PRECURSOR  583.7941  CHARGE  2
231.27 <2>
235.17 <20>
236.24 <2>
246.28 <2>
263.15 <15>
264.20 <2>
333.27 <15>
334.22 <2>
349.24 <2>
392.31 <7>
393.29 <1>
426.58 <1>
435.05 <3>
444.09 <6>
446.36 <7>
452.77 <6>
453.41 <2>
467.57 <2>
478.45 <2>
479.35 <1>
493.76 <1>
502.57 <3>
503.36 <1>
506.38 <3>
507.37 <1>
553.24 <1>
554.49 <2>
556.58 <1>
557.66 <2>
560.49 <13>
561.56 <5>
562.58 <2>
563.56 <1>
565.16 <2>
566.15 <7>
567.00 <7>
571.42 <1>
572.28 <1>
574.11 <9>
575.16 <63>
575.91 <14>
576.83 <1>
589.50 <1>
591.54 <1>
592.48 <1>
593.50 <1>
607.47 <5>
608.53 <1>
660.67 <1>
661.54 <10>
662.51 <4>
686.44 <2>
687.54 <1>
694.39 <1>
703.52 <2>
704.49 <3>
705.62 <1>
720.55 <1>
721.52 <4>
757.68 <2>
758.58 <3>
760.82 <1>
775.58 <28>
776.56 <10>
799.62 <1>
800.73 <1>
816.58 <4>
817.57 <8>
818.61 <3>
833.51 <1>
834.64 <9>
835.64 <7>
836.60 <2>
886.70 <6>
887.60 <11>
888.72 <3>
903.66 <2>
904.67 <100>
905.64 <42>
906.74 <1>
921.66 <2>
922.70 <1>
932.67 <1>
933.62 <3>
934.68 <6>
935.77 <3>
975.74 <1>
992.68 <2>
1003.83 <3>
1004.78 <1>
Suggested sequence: YVENTNLSAR
Assignment confidence: secure, 99%
Lower-ranked matches: n/a
Modified residues: none; Theoretical neutral mass: 1165.5728 Da; Mass error: +0.8 ppm; Intensity explained: 75%; Cleavages seen: 7 of 9; Neutral mass: 1165.574 Da; Stretches of unproven order: S8-R10
Peak assignments: y3+ at 333.27, y4+ at 446.36, y5+ at 560.49, y6+ at 661.54, y7+ at 775.58, y8+ at 904.67, y9+ at 1003.83, y9++ at 502.57, b2+ at 263.15, b3+ at 392.31, b4+ at 506.38, b5+ at 607.47, b6+ at 721.52, b7+ at 834.64, y7-H2O+ at 757.68, y7-NH3+ at 758.58, y8-H2O+ at 886.70, y8-NH3+ at 887.60, b6-NH3+ at 704.49, b7-H2O+ at 816.58, b7-NH3+ at 817.57, b8-H2O+ at 903.66, a2+ at 235.17, precursor-H2O++ at 575.16, b3+ 13C at 393.29, y5+ 13C at 561.56, b5+ 13C at 608.53, y6+ 13C at 662.51, b6-NH3+ 13C at 705.62, y7+ 13C at 776.56, b7-NH3+ 13C at 818.61, y8-NH3+ 13C at 888.72, y8+ 13C at 905.64, y9+ 13C at 1004.78

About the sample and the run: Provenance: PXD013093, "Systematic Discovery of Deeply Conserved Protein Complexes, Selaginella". The sample material stems from Selaginella moellendorffii. Recorded for this sample: run type: fraction series; material: green tissue; extract: native protein extract, size exclusion chromatography; fraction: SEC fraction 26. Digestion: trypsin. Instrument of acquisition: Orbitrap Fusion Lumos. Fragment m/z values are accurate only to about 0.5.